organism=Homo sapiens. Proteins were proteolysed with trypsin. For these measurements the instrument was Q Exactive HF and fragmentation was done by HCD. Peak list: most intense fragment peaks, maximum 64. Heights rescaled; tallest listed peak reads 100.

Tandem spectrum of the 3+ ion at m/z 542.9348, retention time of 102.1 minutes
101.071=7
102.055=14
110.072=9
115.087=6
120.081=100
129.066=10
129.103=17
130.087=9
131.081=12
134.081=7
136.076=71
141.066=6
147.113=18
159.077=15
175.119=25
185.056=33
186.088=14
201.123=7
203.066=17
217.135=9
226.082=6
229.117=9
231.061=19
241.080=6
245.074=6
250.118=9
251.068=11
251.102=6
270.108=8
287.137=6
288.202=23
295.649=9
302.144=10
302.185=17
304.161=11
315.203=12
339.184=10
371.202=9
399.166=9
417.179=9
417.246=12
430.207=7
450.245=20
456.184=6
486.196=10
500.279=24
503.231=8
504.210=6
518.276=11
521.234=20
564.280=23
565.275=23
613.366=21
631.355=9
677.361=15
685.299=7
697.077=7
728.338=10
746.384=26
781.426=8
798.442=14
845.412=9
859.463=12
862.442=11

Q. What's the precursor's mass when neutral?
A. 1625.783 Da, found by subtracting 1.00728 from the m/z and multiplying the difference by 3.

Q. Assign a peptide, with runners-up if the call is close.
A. [Carbamidomethyl]-QTFSPFGQIM[Oxidation]EIR
ID confidence: strong

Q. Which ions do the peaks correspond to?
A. immonium Q (101.07); immonium E (102.06); immonium F (120.08); y1 (175.12); b1 (186.09); b2-NH3 (270.11); b2 (287.14); y2 (288.20); y5++ (339.18); b3-NH3 (417.18); y3 (417.25); int. PFGQ (430.21); y4-CH4SO (500.28); b4-H2O (503.23); b4-NH3 (504.21); b4 (521.23); y4 (564.28); y5-CH4SO (613.37); y5 (677.36); y7-CH4SO (798.44); y7-NH3 (845.41); y7 (862.44)

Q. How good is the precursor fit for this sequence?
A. From the calculated m/z, 542.9363, an error of -2.8 ppm follows.

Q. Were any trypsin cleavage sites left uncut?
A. No site was missed.

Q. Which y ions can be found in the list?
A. y1, y2, y3, y4, y5 and y7.